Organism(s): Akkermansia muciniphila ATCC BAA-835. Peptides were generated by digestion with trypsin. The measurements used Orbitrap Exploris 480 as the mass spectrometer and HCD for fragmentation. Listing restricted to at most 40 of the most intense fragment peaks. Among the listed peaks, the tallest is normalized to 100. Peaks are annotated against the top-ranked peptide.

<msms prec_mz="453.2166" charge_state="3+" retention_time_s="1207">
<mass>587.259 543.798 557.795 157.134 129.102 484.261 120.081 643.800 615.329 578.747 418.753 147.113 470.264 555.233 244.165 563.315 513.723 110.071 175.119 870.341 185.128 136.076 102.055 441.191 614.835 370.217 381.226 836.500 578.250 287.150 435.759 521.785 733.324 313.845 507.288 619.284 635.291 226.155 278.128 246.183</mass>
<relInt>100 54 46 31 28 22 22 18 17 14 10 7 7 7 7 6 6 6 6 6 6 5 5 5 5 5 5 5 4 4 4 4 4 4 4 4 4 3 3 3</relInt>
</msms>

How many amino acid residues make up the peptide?
It contains 11 residues.

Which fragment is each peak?
175.119 (y1); 278.128 (y2); 441.191 (y3); 555.233 (y4); 870.341 (y7); 513.723 (y8^2+); 587.259 (y9^2+); 643.800 (y10^2+); 185.128 (b2); 578.250 (y9-H2O^2+); 578.747 (y9-NH3^2+); 635.291 (y10-NH3^2+); 157.134 (a2); 102.055 (immonium E); 120.081 (immonium F); 136.076 (immonium Y)

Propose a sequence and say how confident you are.
1) ALFREGENYCR: 99%

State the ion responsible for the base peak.
m/z 587.259 is labelled y9^2+, which refers to the last 9 residues (FREGENYCR), charge 2+.

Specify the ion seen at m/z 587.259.
That's y9^2+ at m/z 587.259, in other words the last 9 residues (FREGENYCR), charge 2+.

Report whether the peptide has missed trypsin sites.
1 altogether: after R4.

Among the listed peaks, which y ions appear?
y1, y2, y3, y4, y7, y8, y9 and y10.